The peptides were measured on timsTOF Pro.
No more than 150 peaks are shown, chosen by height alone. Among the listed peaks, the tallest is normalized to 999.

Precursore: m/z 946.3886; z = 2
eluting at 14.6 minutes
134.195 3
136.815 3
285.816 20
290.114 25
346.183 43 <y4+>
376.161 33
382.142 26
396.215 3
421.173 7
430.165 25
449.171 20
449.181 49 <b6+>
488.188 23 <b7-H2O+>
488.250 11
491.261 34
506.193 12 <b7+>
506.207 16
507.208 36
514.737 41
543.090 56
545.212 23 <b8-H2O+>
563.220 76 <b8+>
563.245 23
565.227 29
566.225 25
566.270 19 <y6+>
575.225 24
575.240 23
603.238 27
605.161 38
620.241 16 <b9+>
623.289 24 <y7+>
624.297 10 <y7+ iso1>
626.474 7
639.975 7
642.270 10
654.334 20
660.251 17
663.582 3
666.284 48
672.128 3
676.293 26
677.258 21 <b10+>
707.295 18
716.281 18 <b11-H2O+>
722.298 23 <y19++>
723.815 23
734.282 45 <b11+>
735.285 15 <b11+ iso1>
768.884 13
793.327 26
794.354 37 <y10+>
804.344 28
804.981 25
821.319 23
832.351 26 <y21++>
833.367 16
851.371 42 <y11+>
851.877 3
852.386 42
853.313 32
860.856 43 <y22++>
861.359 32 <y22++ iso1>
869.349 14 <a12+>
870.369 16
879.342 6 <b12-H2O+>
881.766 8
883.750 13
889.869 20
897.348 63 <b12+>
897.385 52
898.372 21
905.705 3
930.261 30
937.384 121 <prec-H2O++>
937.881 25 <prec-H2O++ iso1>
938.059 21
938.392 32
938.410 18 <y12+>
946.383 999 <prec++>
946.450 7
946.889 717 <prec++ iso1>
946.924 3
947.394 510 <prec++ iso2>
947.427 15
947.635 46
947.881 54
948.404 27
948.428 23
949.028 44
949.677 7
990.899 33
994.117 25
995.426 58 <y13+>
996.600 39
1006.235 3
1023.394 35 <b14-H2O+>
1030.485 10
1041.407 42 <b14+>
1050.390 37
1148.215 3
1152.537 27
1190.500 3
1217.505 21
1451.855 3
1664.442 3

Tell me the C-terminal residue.
Arginine (R)

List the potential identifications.
1) GGGGGYGGGGGYGSGGGGGGYGGGR (confidence 99%)